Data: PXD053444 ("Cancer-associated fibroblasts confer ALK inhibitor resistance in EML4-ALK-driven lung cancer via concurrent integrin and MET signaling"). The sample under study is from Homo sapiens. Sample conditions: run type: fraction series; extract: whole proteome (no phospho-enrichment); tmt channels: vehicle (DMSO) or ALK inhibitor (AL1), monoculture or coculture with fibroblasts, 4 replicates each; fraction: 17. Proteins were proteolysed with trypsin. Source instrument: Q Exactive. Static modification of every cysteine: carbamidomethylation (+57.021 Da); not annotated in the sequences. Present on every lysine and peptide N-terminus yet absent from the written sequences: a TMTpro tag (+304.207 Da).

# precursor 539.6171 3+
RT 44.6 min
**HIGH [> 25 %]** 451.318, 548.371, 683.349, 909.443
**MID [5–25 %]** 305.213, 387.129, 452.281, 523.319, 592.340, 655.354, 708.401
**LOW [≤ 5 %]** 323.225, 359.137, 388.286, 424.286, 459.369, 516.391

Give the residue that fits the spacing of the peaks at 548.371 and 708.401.
Here the gap is 160.030, a match for cysteine (C) with carbamidomethylation with its residue mass of 160.031.

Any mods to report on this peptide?
Nope.

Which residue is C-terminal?
Lysine, written K.

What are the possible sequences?
1. FACPECPK (99%)

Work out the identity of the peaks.
  451.318 y1+
  548.371 y2+
  708.401 y3+
  452.281 b1+
  523.319 b2+
  683.349 b3+
  909.443 b5+
  424.286 a1+
  655.354 a3+
  305.213 whole tag

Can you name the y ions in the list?
y1, y2 and y3.

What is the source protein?
Transcription factor Sp1 (SP1, P08047), residues 686 to 693.